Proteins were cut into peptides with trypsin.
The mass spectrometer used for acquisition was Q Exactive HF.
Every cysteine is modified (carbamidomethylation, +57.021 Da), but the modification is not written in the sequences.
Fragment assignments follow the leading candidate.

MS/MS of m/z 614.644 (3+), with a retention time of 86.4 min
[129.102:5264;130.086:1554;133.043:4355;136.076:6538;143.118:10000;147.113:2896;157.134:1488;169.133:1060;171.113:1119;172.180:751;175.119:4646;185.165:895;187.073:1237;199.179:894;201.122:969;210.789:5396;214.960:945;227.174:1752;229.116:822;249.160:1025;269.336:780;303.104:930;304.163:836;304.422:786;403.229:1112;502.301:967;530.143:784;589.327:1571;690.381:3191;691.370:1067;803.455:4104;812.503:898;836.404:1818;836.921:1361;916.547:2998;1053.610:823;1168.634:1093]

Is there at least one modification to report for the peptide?
No, none to report.

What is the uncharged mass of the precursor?
It is 1840.910 Da, since (m/z − 1.00728) × 3 gives that value.

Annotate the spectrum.
m/z 175.12: y1
m/z 304.16: y2
m/z 403.23: y3
m/z 502.30: y4
m/z 589.33: y5
m/z 690.38: y6
m/z 803.46: y7
m/z 916.55: y8
m/z 1053.61: y9
m/z 1168.63: y10
m/z 836.40: y15(2+)
m/z 171.11: b2
m/z 143.12: a2
m/z 187.07: int AD
m/z 199.18: int LL-CO
m/z 201.12: int VE-CO
m/z 227.17: int LL
m/z 229.12: int VE
m/z 133.04: imm C(cam)

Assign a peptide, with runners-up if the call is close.
GICGTNADHLLTSVVER, firm

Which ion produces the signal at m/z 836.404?
m/z 836.404 = y15(2+); the last 15 residues (CGTNADHLLTSVVER), charge 2+.

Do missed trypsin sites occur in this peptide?
No, none.

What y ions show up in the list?
y1, y2, y3, y4, y5, y6, y7, y8, y9, y10 and y15.

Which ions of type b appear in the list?
b2.